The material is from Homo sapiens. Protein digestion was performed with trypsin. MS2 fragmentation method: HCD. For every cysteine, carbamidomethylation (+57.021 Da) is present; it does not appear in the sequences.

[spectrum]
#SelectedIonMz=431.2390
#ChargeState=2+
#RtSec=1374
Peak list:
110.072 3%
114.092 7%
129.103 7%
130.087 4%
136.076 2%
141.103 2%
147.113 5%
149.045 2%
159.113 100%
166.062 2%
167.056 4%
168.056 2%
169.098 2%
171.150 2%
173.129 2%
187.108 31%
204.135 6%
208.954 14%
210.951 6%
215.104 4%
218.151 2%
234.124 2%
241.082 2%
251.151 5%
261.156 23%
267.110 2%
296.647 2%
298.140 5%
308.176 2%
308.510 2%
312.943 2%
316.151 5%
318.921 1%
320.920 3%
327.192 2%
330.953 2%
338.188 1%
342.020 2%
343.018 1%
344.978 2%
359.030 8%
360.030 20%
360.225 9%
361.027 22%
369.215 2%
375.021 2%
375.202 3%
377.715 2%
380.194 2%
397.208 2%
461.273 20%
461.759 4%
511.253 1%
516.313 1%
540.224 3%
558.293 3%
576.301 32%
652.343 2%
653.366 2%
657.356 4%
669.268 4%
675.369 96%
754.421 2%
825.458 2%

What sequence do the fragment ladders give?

The precursor at m/z 431.2390 with charge 2+ has a neutral mass of 860.463 Da.

We read the y series from the C-terminus, starting from water plus a proton (19.018):
y1 147.113: +128.095 = K
y2 204.135: +57.022 = G
y3 261.156: +57.021 = G
y4 360.225: +99.069 = V
y5 461.273: +101.048 = T
y6 576.301: +115.028 = D
y7 675.369: +99.068 = V
Beyond the last y ion, up to the whole peptide (MH+): 186.10 = a gap consistent with S + V

Putting the steps together: <gap 186.10>VDTVGGK. This is not a full sequence.

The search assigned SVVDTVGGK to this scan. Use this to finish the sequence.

186.10 Da is SV, whose residues add up to 186.100.
Total: 860.460 Da calculated, 860.463 Da from the precursor.

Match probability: 99%
Marked peaks: 159.11 = a2, 675.37 = y7, 576.30 = y6, 187.11 = b2, 261.16 = y3, 461.27 = y5, 360.23 = y4, 129.10 = y1-H2O, 204.14 = y2, 147.11 = y1, 316.15 = int. VDT, 298.14 = int. VDT-H2O, 130.09 = y1-NH3, 215.10 = int. VD, 657.36 = y7-H2O, 558.29 = y6-H2O, 169.10 = b2-H2O, 338.19 = y7(2+)